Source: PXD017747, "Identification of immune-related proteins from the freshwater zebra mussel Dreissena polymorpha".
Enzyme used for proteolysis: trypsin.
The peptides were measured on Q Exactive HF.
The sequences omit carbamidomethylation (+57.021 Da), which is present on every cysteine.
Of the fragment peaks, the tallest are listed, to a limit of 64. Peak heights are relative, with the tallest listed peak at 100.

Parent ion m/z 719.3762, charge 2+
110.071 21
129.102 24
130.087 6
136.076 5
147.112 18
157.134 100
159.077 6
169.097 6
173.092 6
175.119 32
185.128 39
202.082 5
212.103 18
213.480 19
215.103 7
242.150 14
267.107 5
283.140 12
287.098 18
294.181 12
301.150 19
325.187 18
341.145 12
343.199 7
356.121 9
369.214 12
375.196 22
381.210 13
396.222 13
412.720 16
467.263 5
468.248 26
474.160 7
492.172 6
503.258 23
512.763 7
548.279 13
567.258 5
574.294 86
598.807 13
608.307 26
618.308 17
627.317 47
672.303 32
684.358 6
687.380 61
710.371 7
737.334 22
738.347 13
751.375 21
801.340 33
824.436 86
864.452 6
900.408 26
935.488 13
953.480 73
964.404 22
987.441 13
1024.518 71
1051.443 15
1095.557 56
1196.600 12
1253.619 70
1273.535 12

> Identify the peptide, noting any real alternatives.
  AIGTAAEHIAQAER - 0.99

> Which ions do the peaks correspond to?
110.071: imm(H), 157.134: a2, 159.077: internal GT, 173.092: internal TA, 175.119: y1, 185.128: b2, 242.150: b3, 267.107: internal EH, 301.150: internal GTAA, 325.187: b4-18, 343.199: b4, 375.196: y3, 396.222: b5-18, 412.720: y7(2+), 467.263: b6-18, 468.248: b10(2+), 503.258: y4, 512.763: y9(2+), 548.279: y10(2+), 574.294: y5, 598.807: y11(2+), 618.308: y12-18(2+), 627.317: y12(2+), 687.380: y6, 710.371: prec-18(2+), 751.375: b8, 824.436: y7, 864.452: b9, 935.488: b10, 953.480: y8, 1024.518: y9, 1095.557: y10, 1196.600: y11, 1253.619: y12

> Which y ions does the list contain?
y1, y3, y4, y5, y6, y7, y8, y9, y10, y11 and y12.

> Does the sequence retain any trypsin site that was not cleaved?
Zero.

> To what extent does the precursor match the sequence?
Using the theoretical m/z of 719.3759, one obtains an error of +0.5 ppm.

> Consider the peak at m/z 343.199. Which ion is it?
The signal at m/z 343.199 is annotated b4: the first 4 residues (AIGT), charge 1+.